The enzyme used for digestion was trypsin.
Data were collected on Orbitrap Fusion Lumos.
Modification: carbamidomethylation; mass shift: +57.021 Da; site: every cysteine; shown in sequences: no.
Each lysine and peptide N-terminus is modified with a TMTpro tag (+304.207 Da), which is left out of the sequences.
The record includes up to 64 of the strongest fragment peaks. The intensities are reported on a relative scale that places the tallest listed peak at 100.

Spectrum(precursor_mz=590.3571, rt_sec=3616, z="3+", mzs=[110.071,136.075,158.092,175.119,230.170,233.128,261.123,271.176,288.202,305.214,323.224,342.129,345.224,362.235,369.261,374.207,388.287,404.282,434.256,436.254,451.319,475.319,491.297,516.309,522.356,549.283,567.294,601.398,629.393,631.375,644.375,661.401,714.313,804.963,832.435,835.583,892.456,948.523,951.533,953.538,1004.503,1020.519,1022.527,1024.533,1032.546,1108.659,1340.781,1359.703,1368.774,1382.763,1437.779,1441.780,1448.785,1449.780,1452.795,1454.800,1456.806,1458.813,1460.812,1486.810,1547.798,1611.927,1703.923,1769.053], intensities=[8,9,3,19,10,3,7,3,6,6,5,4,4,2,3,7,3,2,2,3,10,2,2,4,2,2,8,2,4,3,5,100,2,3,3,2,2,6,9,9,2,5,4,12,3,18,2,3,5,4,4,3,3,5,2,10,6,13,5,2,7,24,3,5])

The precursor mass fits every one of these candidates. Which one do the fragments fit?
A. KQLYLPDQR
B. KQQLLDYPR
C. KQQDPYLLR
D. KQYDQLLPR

C
Per candidate, the matched b and y ions number 3 for A, 3 for B, 7 for C and 3 for D.

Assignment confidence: 99%
Peak identities: y5 = 661.401 | y1 = 175.119 | b4 = 1108.659 | Y immonium = 136.075 | internal PYL = 374.207 | y2 = 288.202 | whole tag = 305.214 | b6 = 1368.774 | prec = 1769.053 | y5-NH3 = 644.375 | y2-NH3 = 271.176 | y8 = 1032.546 | b1++ = 369.261 | y1-NH3 = 158.092 | a6 = 1340.781